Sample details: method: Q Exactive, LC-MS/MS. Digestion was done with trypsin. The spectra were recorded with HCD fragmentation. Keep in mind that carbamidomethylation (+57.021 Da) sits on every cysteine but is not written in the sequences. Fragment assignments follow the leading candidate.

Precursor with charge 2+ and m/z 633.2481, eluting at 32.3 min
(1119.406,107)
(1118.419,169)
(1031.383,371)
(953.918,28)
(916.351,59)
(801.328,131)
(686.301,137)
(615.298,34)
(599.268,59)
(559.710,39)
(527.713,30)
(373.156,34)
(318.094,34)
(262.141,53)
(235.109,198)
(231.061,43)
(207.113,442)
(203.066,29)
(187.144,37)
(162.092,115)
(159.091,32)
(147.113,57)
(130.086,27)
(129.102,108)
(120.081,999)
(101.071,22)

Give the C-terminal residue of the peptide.
Lysine, symbol K.

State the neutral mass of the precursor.
From (m/z − 1.00728) × 2 we get 1264.482 Da.

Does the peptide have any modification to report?
Yes, it is modified: deamidation on N3.

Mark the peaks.
147.113 [y1 +K]; 262.141 [y2 +D]; 599.268 [y5 +SSY]; 686.301 [y6 +S]; 801.328 [y7 +D]; 916.351 [y8 +D]; 1031.383 [y9 +N(+0.98)]; 1118.419 [y10 +S]; 559.710 [y10^2+]; 235.109 [b2 +FS]; 129.102 [y1-18]; 130.086 [y1-17]; 207.113 [a2]; 203.066 [internal SN(+0.98)]; 231.061 [internal N(+0.98)D]; 318.094 [internal SN(+0.98)D]; 120.081 [immonium F]

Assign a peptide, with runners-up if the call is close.
FSN(+0.98)DDSSSYDK
ID confidence: secure, 99%
Next best: none in contention

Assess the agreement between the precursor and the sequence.
Error in ppm: +6.7 (calculated m/z 633.2439).

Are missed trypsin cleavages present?
The peptide contains none.